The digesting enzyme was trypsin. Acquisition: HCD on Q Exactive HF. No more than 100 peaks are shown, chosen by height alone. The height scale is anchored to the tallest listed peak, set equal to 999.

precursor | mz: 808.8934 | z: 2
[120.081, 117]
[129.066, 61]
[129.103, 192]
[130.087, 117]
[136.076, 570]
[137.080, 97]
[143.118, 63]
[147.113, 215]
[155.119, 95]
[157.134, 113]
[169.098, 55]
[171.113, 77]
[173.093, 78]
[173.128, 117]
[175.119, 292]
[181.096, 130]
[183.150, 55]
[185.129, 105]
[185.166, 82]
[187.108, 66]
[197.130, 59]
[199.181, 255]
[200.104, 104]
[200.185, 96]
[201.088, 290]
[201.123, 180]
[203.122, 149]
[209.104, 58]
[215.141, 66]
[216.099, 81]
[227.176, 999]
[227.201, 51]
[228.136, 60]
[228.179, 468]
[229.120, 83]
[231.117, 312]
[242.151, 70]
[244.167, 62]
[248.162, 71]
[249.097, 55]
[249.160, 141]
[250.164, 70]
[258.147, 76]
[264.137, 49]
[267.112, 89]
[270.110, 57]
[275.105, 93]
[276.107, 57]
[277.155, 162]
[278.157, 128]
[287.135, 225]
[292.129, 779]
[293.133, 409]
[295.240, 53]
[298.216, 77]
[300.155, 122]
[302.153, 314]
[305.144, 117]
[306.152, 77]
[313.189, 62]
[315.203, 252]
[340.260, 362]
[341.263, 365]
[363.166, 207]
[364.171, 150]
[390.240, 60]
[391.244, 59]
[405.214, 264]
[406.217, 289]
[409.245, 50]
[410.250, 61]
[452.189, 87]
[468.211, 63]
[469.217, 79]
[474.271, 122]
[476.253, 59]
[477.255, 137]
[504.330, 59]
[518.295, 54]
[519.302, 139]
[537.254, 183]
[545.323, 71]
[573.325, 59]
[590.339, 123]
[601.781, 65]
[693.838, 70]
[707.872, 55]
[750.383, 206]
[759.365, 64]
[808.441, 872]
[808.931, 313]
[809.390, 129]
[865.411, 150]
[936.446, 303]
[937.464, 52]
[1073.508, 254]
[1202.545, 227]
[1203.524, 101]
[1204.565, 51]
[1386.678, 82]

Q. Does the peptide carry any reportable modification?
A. No, nothing to report.

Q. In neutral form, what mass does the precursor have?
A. 1615.772 Da, found by subtracting 1.00728 from the m/z and multiplying the difference by 2.

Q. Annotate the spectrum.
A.
175.119,y1
474.271,y4
750.383,y6
865.411,y7
936.446,y8
1073.508,y9
537.254,y9²⁺
1202.545,y10
601.781,y10²⁺
1386.678,y12
693.838,y12²⁺
759.365,y13²⁺
231.117,b2
302.153,b3
287.135,y2-NH3
203.122,a2
300.155,internal EGI
120.081,Imm-F

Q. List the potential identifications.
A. VMAIEHADFEGIER (firm)

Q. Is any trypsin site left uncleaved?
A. No missed cleavages.

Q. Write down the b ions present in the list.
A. b2 and b3.

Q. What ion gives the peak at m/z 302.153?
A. The ion observed at m/z 302.153 is b3. It represents the first 3 residues (VMA), charge 1+.

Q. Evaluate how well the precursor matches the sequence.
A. That is an error of +3.6 ppm, since the calculated m/z is 808.8905.